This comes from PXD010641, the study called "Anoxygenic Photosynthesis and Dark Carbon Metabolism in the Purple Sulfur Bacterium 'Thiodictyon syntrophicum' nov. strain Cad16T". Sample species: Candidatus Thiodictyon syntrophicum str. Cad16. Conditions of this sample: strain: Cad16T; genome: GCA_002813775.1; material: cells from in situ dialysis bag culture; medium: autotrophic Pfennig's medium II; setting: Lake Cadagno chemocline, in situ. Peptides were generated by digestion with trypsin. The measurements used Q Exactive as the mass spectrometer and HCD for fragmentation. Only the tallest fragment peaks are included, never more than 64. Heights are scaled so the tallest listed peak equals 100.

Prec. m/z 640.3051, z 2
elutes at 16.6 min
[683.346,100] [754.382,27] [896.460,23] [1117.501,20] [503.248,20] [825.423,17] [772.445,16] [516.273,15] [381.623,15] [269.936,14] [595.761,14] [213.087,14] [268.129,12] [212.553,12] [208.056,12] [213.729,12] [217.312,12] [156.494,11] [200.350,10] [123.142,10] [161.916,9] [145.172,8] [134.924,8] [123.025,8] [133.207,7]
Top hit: GNPDAAAPQGPER
Probability: 0.90
Elemental formula: C52H82N18O20; Monoisotopic mass: 1278.5953 Da; Mass error: +0.3 ppm; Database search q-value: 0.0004; Species: Candidatus Thiodictyon
Assignments:
[683.346,100] [y6+] [754.382,27] [y7+] [896.460,23] [y9+] [1117.501,20] [?] [503.248,20] [?] [825.423,17] [y8+] [772.445,16] [?] [516.273,15] [?] [381.623,15] [?] [269.936,14] [?] [595.761,14] [?] [213.087,14] [?] [268.129,12] [?] [212.553,12] [?] [208.056,12] [?] [213.729,12] [?] [217.312,12] [?] [156.494,11] [?] [200.350,10] [?] [123.142,10] [?] [161.916,9] [?] [145.172,8] [?] [134.924,8] [?] [123.025,8] [?] [133.207,7] [?]